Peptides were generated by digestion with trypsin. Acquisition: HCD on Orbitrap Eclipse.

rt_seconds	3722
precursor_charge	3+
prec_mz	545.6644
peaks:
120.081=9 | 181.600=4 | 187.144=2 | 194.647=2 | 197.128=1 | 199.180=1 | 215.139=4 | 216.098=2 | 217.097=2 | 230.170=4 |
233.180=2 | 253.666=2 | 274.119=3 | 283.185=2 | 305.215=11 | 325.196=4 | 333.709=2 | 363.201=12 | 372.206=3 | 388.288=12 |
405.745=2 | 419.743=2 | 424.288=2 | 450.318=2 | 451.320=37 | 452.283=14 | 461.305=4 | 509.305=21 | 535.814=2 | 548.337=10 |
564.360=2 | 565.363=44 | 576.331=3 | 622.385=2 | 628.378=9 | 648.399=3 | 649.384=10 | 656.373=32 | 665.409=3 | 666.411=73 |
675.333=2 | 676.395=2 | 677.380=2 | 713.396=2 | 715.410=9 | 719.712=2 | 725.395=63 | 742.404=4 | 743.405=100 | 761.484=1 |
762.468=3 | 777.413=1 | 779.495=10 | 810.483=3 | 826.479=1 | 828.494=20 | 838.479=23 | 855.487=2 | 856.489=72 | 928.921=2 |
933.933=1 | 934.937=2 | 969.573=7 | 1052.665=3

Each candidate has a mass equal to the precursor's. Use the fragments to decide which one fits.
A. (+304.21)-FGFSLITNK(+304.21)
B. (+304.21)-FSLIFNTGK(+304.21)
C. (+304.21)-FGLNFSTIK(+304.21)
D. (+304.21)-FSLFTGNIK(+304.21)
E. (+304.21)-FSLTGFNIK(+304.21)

Result: A, (+304.21)-FGFSLITNK(+304.21).

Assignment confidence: firm, 99%
Matched peaks:
451.320	y1
565.363	y2
283.185	y2++
666.411	y3
333.709	y3++
779.495	y4
452.283	b1
509.305	b2
656.373	b3
743.405	b4
856.489	b5
969.573	b6
548.337	y2-NH3
648.399	y3-H2O
649.384	y3-NH3
325.196	y3-NH3++
761.484	y4-H2O
762.468	y4-NH3
725.395	b4-H2O
838.479	b5-H2O
424.288	a1
628.378	a3
715.410	a4
828.494	a5
187.144	internal-IT-CO
197.128	internal-IT-H2O
215.139	internal-IT
216.098	internal-TN
120.081	immonium F
305.215	whole tag